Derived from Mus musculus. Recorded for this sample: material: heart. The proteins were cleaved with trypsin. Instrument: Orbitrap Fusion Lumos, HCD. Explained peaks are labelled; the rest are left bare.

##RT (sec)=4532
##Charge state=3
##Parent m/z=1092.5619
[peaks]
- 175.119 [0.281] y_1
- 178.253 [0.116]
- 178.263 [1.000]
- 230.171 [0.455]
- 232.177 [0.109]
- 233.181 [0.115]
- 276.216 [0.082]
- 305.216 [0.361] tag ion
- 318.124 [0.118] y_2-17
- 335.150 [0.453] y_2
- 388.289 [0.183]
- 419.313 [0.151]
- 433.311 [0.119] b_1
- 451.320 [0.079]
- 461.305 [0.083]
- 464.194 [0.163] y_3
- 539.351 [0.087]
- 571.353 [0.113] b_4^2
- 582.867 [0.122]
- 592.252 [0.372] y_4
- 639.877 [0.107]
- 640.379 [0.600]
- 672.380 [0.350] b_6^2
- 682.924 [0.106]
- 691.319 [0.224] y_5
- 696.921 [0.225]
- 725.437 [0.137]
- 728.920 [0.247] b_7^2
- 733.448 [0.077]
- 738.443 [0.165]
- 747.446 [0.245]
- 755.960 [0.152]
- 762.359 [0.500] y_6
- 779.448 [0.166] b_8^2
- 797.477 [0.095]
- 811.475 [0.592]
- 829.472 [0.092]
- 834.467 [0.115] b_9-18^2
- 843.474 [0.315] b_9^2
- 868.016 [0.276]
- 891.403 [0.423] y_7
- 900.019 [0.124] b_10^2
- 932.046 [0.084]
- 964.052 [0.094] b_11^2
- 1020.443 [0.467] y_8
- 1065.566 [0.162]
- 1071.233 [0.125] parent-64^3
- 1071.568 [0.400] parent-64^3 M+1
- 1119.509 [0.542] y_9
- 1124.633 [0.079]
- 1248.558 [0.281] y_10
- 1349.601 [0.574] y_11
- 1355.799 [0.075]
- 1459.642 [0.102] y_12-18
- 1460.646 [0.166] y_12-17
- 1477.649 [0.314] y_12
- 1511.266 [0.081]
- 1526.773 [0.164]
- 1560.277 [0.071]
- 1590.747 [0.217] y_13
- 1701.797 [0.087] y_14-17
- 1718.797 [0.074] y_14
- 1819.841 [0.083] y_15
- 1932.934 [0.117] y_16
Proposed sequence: [+304.2071]-KK[+304.2071]M[+15.9949]ESDLTQLQTEVEEAVQEC[+57.0215]R
Estimated confidence: 0.95
Other contenders: K[+304.2071]K[+304.2071]M[+15.9949]ESDLTQLQTEVEEAVQEC[+57.0215]R (confidence 0.05)
The doubt is over which residue is modified.
Mods: a TMTpro tag on the N-terminus, a TMTpro tag on K2, oxidation on M3 and carbamidomethylation on C21
Theoretical neutral mass: 3274.6670 Da
Precursor mass error: -1.0 ppm
Share of listed intensity explained: 57%
Protein's organism: Mus musculus
Precursor neutral mass: 3274.664 Da
Order not fixed by the main ion series: K2-E4, S5-D6